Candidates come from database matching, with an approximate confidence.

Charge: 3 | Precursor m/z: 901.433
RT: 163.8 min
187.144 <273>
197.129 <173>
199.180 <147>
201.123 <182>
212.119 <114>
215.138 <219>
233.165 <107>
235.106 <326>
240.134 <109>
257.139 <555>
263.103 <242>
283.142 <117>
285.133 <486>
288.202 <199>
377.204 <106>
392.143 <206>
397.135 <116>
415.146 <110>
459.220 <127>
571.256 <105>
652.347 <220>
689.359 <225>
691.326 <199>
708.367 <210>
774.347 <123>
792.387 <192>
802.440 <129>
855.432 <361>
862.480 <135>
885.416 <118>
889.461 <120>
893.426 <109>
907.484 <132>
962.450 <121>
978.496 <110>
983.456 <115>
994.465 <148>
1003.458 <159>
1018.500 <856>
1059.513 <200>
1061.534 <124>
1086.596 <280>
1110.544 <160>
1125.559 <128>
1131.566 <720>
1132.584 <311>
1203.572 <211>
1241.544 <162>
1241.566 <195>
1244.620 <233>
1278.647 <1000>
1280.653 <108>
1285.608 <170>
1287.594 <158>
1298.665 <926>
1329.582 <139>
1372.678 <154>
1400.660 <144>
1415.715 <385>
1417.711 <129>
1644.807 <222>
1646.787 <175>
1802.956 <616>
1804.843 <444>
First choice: HFGSYVTHETQHFIYFYLQER
Assignment confidence: probable
Alternatives: -
PTMs: none
Backbone bonds with an ion: 9 of 20
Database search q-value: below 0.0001
Protein: Probable dynein light chain (Q94748)
Taxon: Schistosoma mansoni
Observed mass: 2701.277 Da
Order taken from the database: H1-F2, G3-V6, T7-E9, T10-Q11, Y17-R21
Interpreted peaks:
187.144 <273> = ?
197.129 <173> = ?
199.180 <147> = ?
201.123 <182> = ?
212.119 <114> = ?
215.138 <219> = ?
233.165 <107> = ?
235.106 <326> = ?
240.134 <109> = ?
257.139 <555> = a2
263.103 <242> = ?
283.142 <117> = ?
285.133 <486> = b2
288.202 <199> = ?
377.204 <106> = ?
392.143 <206> = ?
397.135 <116> = ?
415.146 <110> = ?
459.220 <127> = ?
571.256 <105> = b10-H2O²⁺
652.347 <220> = ?
689.359 <225> = ?
691.326 <199> = b6
708.367 <210> = y5
774.347 <123> = b7-H2O
792.387 <192> = ?
802.440 <129> = ?
855.432 <361> = y6
862.480 <135> = ?
885.416 <118> = ?
889.461 <120> = ?
893.426 <109> = ?
907.484 <132> = ?
962.450 <121> = ?
978.496 <110> = ?
983.456 <115> = ?
994.465 <148> = ?
1003.458 <159> = ?
1018.500 <856> = y7
1059.513 <200> = ?
1061.534 <124> = ?
1086.596 <280> = ?
1110.544 <160> = ?
1125.559 <128> = ?
1131.566 <720> = y8
1132.584 <311> = ?
1203.572 <211> = ?
1241.544 <162> = ?
1241.566 <195> = ?
1244.620 <233> = ?
1278.647 <1000> = y9
1280.653 <108> = ?
1285.608 <170> = ?
1287.594 <158> = b11
1298.665 <926> = ?
1329.582 <139> = ?
1372.678 <154> = ?
1400.660 <144> = ?
1415.715 <385> = y10
1417.711 <129> = ?
1644.807 <222> = y12
1646.787 <175> = ?
1802.956 <616> = ?
1804.843 <444> = ?

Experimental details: Derived from Schistosoma mansoni. Recorded for this sample: material: male head; time: adult, 45 days after mouse infection; sex: male. The protease here was trypsin.